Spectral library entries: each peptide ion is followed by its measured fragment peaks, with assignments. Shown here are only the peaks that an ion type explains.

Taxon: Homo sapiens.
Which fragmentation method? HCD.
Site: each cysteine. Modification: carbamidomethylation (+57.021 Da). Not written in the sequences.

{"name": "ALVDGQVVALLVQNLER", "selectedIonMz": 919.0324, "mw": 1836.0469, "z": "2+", "mzs": [157.133,175.119,185.128,284.195,485.234,659.349,683.371,758.411,871.490,984.588,1055.625,1154.705,1253.762,1254.766,1553.848], "intensities": [23,16,16,15,12,14,26,45,56,63,95,100,43,43,22], "ann": ["a(2)","y(1)","b(2)","b(3)","internal-QNLE","y(5)","b(7)","y(6)","y(7)","y(8)","y(9)","y(10)","y(11)","y(11) isotope","y(14)"]}
ID confidence: very strong

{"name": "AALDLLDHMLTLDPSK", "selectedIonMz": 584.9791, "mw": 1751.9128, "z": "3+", "mzs": [129.102,130.086,143.081,147.113,234.144,300.153,313.186,331.197,342.201,371.192,446.224,521.275,578.789,635.324,660.352,691.874,749.384,749.883,773.434,805.932,904.471,1156.568], "intensities": [3,8,18,11,11,3,11,100,5,10,12,5,10,5,15,16,20,24,11,16,9,9], "ann": ["y(1)-H2O","y(1)-NH3","b(2)","y(1)","y(2)","internal-ALD","y(3)-H2O","y(3)","internal-LDL","b(4)","y(4)","y(9) 2+","y(10) 2+","y(11) 2+","y(6)","y(12) 2+","y(13) 2+","y(13) 2+ isotope","y(7)","y(14) 2+","y(8)","y(10)"]}
ID confidence: very strong

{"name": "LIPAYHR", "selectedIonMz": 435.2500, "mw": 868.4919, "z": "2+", "mzs": [110.072,141.102,169.097,175.119,199.180,227.175,273.642,295.149,301.129,312.177,322.168,332.158,469.217,475.240,529.251,546.277,626.303,643.329], "intensities": [2,11,12,14,42,7,2,2,1,6,94,2,2,33,1,38,5,100], "ann": ["imm H","internal-PA-CO","internal-PA","y(1)","a(2)","b(2)","y(4) 2+","y(2)-NH3","internal-YH","y(2)","y(5) 2+","internal-PAY","internal-PAYH","y(3)","y(4)-NH3","y(4)","y(5)-NH3","y(5)"]}
ID confidence: strong

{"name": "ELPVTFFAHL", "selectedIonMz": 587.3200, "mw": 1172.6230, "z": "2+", "mzs": [110.071,120.081,169.133,197.128,201.124,209.103,215.139,225.124,243.133,249.123,251.149,269.161,280.164,298.176,340.197,457.244,466.257,487.264,522.291,634.332,663.349,717.374,735.382,816.415,834.446,913.484,931.500], "intensities": [39,31,100,50,3,7,72,3,13,4,5,50,10,13,17,5,14,8,3,13,8,3,48,9,14,3,19], "ann": ["imm H","imm F","internal-PV-CO","internal-PV","internal-VT","internal-AH","a(2)","b(2)-H2O","b(2)","internal-TF","y(2)-H2O","y(2)","internal-PVT-H2O","internal-PVT","y(3)","y(8)-H2O 2+","y(8) 2+","y(4)","b(5)-H2O","y(5)","internal-PVTFFA","y(6)-H2O","y(6)","b(7)-H2O","b(7)","y(8)-H2O","y(8)"]}
ID confidence: very strong

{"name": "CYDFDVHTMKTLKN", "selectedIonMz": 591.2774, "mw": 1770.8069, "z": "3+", "mzs": [110.071,115.050,120.081,133.043,136.075,187.144,215.139,235.107,237.135,261.158,263.102,296.105,378.128,439.127,477.759,486.768,527.291,536.301,585.602,593.812,603.380,667.348,715.855,716.349,724.863,734.415,797.386,806.387,835.469,972.529], "intensities": [54,7,100,42,49,19,12,14,10,5,14,95,18,12,13,25,21,19,7,12,6,20,6,6,48,14,6,19,42,22], "ann": ["imm H","y(1)-H2O","imm F","a(1)","imm Y","internal-TL-CO","internal-TL","internal-DF-CO","internal-VH","y(2)","internal-DF","a(2)","internal-DFD","b(3)","y(8)-H2O 2+","y(8) 2+","y(9)-H2O 2+","y(9) 2+","prec-NH3 3+","y(10) 2+","y(5)","y(11) 2+","y(12)-H2O 2+","y(12)-NH3 2+","y(12) 2+","y(6)","y(13)-H2O 2+","y(13) 2+","y(7)","y(8)"]}
ID confidence: very strong